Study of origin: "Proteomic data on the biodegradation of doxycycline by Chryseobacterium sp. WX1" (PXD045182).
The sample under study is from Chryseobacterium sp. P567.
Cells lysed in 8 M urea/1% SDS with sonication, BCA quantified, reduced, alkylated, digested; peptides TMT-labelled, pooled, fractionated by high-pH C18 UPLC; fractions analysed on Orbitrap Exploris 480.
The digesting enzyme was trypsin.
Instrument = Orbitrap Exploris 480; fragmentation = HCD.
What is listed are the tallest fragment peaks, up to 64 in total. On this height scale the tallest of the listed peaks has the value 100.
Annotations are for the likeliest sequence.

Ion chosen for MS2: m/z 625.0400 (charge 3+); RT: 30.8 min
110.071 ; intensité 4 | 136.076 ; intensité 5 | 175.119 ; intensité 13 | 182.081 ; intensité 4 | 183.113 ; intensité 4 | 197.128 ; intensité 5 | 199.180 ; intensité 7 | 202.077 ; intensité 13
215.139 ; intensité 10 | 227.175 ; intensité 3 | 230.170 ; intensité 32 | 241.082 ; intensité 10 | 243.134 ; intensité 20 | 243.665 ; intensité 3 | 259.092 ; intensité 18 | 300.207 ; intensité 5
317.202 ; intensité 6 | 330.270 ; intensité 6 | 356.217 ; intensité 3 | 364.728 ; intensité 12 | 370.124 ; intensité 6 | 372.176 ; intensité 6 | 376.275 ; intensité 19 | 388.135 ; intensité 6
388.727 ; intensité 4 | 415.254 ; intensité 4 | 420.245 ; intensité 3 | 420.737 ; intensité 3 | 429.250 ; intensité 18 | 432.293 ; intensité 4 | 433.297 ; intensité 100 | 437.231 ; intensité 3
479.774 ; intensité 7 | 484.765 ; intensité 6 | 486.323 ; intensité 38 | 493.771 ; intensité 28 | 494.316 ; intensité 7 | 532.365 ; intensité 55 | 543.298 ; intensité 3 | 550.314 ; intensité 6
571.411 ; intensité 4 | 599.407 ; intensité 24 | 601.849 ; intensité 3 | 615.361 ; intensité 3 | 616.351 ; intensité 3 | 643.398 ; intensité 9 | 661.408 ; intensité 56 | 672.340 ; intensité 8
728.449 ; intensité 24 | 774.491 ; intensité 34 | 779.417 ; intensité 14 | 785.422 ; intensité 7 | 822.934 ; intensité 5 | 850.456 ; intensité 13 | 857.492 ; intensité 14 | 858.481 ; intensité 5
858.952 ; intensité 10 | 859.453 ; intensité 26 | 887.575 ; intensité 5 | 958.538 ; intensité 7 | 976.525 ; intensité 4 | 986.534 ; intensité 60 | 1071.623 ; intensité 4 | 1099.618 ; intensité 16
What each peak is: {"y1+": 376.275, "y2+": 433.297, "y3+": 532.365, "y4+": 661.408, "y5+": 774.491, "y6+": 887.575, "b2+": 486.323, "b2++": 243.665, "b3+": 599.407, "b3++": 300.207, "b4+": 728.449, "b4++": 364.728, "b5+": 857.492, "b5++": 429.250, "b6+": 986.534, "b6++": 493.771, "b7+": 1099.618, "b7++": 550.314, "y4-H2O+": 643.398, "b4-NH3++": 356.217, "b5-H2O++": 420.245, "b5-NH3++": 420.737, "b6-H2O++": 484.765, "a1+": 330.270, "a3+": 571.411, "a6+": 958.538, "a7+": 1071.623, "int II-CO": 199.180, "int IE-CO": 215.139, "int II": 227.175, "int EE-H2O": 241.082, "int IE": 243.134, "int EE": 259.092, "int EEE-H2O": 370.124, "int IEE": 372.176, "int EEE": 388.135, "cleaved tag": 230.170}
Interpretation: K(tmt)QIEEEIIEVGK(tmt)
Reliability: very high
Modified residues: a TMT 6/10/11-plex tag on K1 and a TMT 6/10/11-plex tag on K12
Chemical formula: C78[13C]8H147N17[15N]2O26
Theoretical neutral mass: 1872.0974 Da
Precursor mass error: +0.4 ppm
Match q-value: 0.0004
Precursor neutral mass: 1872.098 Da
Order not shown by the fragments: K1-Q2